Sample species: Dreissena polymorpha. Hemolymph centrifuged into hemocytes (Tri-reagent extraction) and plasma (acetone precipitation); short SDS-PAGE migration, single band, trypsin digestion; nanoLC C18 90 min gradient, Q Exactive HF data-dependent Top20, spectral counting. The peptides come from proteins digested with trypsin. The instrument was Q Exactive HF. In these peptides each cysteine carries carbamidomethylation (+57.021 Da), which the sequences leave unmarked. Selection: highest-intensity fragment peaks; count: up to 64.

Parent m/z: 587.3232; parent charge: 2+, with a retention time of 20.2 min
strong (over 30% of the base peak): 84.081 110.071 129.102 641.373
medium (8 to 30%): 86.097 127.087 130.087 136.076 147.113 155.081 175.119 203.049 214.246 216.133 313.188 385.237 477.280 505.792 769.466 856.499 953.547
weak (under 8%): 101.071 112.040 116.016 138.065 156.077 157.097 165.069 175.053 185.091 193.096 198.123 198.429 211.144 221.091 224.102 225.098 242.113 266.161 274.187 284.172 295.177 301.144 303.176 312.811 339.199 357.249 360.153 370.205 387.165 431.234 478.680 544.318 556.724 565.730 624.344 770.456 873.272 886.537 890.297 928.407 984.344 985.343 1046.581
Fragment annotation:
* 175.119 = y1 +R
* 303.176 = y3 +GA
* 431.234 = y4 +Q
* 544.318 = y5 +L
* 641.373 = y6 +P
* 769.466 = y7 +K
* 385.237 = y7(2+)
* 856.499 = y8 +S
* 953.547 = y9 +P
* 477.280 = y9(2+)
* 505.792 = y10(2+) +G
* 221.091 = b2 +YG
* 624.344 = y6-NH3
* 387.165 = b4-H2O
* 193.096 = a2
* 224.102 = internal GPS-H2O
* 242.113 = internal GPS
* 295.177 = internal PSK-H2O
* 313.188 = internal PSK
* 370.205 = internal GPSK
* 84.081 = imm. K-NH3
* 86.097 = imm. L/I
* 101.071 = imm. Q
* 136.076 = imm. Y
Candidates, best first:
  YGPSKPLQGAR, confident, 99%
PTMs: none | Chemical formula: C52H84N16O15 | Calculated mass: 1172.6302 Da | Error: +1.4 ppm | Explained intensity: 50% | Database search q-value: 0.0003 | Organism: Dreissena polymorpha | Stretches of unproven order: G9-A10